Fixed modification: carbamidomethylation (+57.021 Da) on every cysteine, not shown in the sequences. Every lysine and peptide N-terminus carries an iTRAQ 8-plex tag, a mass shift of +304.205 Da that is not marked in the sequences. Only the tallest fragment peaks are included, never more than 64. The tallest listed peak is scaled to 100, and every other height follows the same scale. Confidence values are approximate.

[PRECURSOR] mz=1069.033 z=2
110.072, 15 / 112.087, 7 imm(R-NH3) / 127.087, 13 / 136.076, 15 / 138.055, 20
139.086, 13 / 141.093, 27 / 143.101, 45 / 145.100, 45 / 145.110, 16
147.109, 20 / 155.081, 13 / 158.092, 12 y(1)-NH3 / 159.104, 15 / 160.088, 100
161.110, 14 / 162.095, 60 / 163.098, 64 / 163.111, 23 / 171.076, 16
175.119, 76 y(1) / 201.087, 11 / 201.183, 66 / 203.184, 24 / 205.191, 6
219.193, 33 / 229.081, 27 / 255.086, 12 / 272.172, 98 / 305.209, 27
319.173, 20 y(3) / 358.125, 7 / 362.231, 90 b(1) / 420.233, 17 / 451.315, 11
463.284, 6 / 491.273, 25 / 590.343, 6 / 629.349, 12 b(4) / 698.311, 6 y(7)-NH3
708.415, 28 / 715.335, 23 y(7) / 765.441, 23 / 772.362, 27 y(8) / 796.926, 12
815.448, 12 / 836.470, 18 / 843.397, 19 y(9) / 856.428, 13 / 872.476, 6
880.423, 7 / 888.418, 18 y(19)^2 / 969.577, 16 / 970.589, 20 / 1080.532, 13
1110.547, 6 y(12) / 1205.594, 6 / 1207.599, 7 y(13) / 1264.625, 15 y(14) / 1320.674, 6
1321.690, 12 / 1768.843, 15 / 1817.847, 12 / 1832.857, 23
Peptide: GPP(ox)GPM(ox)GPPGLAGPP(ox)GESGR
Reliability: 0.55
Also possible: GPP(ox)GP(ox)MGPPGLAGPP(ox)GESGR - 0.10; something else - 0.35
These differ only in where the modification sits.
Precursor neutral mass: 2136.051 Da

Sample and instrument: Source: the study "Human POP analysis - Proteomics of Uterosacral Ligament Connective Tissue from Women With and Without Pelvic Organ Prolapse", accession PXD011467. Sample: Homo sapiens. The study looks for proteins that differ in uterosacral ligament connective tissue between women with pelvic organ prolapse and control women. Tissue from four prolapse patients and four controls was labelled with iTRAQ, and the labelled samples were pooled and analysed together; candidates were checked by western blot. Conditions of this sample: material: uterosacral ligament connective tissue. Enzyme used for proteolysis: trypsin. Instrument: Q Exactive.